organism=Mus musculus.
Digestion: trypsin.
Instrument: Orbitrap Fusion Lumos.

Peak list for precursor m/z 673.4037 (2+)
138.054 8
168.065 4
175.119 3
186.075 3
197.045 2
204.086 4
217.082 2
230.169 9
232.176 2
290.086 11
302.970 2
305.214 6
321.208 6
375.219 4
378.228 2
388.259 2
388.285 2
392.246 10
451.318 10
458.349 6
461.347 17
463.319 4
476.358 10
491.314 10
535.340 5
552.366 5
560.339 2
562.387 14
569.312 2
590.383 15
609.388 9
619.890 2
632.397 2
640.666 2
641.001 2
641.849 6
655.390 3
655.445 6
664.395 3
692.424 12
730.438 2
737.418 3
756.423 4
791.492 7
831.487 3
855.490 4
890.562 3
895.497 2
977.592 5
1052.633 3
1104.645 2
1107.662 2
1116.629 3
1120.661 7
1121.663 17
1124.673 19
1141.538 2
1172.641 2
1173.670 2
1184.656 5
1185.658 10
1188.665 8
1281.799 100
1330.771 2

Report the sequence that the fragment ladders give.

With a charge of 2+, the precursor at m/z 673.4037 amounts to 1344.793 Da as a neutral molecule.

y series read C-terminus first; origin at water plus a proton (19.018):
y1 451.318: +432.300 = K(+304.21)
y2 552.366: +101.048 = T
y3 609.388: +57.022 = G
y4 756.423: +147.035 = M(+15.99)
y5 855.490: +99.067 = V
From the final y ion to the whole peptide (MH+): 490.31 = maybe S + V, after taking off the terminal +304.21; order not shown

In the b series, reading runs from the N-terminus and begins at a proton (1.007):
b1 392.246: +391.239 = S with the terminal +304.21
b2 491.314: +99.068 = V
b3 590.383: +99.069 = V
b4 737.418: +147.035 = M(+15.99)
Step from the final b ion to the whole peptide (MH+ - H2O): 590.37 = a gap of unknown composition

Calculated mass 1344.793 Da; matched peptide (+304.21)-SVVM(+15.99)GTK(+304.21).

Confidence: 0.99
Ion assignments: cleaved tag (305.214) | b1+ (392.246) | y1+ (451.318) | a2+ (463.319) | b2+ (491.314) | y2-NH3+ (535.340) | y2+ (552.366) | a3+ (562.387) | b3+ (590.383) | y3+ (609.388) | precursor-H2O++ (664.395) | y4-CH4SO+ (692.424) | b5-CH4SO+ (730.438) | b4+ (737.418) | y4+ (756.423) | y5-CH4SO+ (791.492) | b6-CH4SO+ (831.487) | y5+ (855.490) | y6-CH4SO+ (890.562)